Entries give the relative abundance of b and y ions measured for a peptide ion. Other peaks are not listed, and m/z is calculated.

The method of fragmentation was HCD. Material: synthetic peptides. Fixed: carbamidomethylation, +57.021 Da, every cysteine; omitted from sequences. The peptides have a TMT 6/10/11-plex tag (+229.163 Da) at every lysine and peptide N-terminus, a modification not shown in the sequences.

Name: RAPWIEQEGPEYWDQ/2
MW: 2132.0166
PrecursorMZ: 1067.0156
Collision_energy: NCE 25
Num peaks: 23
147.076 4 y1
262.103 5 y2
386.271 7 b1
448.183 5 y3
457.308 6 b2
611.246 4 y4
620.338 3 b8++
740.440 3 b4
761.896 18 b11++
837.341 5 y6
843.428 25 b12++
853.525 7 b5
894.363 10 y7
936.468 22 b13++
982.567 9 b6
993.981 100 b14++
1023.405 2 y8
1110.626 3 b7
1151.464 2 y9
1239.668 12 b8
1296.690 5 b9
1522.785 3 b11
1685.849 2 b12

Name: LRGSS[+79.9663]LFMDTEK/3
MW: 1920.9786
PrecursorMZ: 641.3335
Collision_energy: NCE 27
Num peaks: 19
250.181 8 b2++
322.208 7 b4++
343.254 16 b1
376.276 48 y1
405.707 15 b5++
426.720 8 y5++
462.249 11 b6++
505.318 36 y2
535.784 89 b7++
556.797 8 y7++
601.304 68 b8++
606.366 87 y3
658.817 100 b9++
709.341 7 b10++
721.393 67 y4
773.862 12 b11++
852.433 44 y5
999.502 30 y6
1112.586 14 y7

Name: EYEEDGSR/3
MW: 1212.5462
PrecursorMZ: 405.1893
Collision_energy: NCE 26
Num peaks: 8
175.119 18 y1
262.151 14 y2
319.172 78 y3
434.199 100 y4
522.276 56 b2
563.242 43 y5
651.319 16 b3
692.285 22 y6

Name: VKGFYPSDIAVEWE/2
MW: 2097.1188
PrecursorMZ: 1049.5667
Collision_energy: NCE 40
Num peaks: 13
148.060 4 y1
329.239 5 b1
334.140 4 y2
463.182 1 y3
619.371 4 b7++
676.884 100 b8++
686.497 5 b2
733.426 11 b9++
743.518 5 b3
768.945 8 b10++
890.586 8 b4
1053.650 7 b5
1352.761 5 b8

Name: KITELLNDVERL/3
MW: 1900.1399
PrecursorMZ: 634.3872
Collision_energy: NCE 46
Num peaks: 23
132.102 3 y1
288.203 26 y2
294.218 30 b1++
350.760 18 b2++
401.284 33 b3++
417.246 5 y3
465.805 100 b4++
516.314 41 y4
522.347 47 b5++
578.889 18 b6++
587.428 14 b1
631.341 6 y5
635.910 9 b7++
693.424 21 b8++
700.512 4 b2
745.384 12 y6
801.560 4 b3
858.468 11 y7
930.602 9 b4
971.552 5 y8
1043.687 2 b5
1100.595 3 y9
1201.642 5 y10

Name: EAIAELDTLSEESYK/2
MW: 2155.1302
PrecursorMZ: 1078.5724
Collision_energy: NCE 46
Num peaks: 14
359.213 100 b1
376.276 23 y1
430.250 99 b2
539.339 9 y2
543.334 44 b3
614.371 27 b4
626.371 9 y3
743.414 20 b5
755.414 3 y4
856.498 3 b6
884.456 2 y5
971.525 10 b7
1072.572 1 b8
1185.620 1 y8

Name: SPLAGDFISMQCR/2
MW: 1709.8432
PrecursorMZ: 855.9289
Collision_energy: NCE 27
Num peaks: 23
175.119 15 y1
317.202 100 b1
335.150 2 y2
463.208 5 y3
527.339 14 b3
598.376 18 b4
655.398 4 b5
681.281 12 y5
697.831 30 y12++
770.425 58 b6
794.365 7 y6
917.493 12 b7
941.433 67 y7
1030.577 16 b8
1056.460 7 y8
1113.482 21 y9
1117.609 12 b9
1184.519 20 y10
1248.650 5 b10
1297.603 6 y11
1376.708 4 b11
1394.656 84 y12
1536.739 4 b12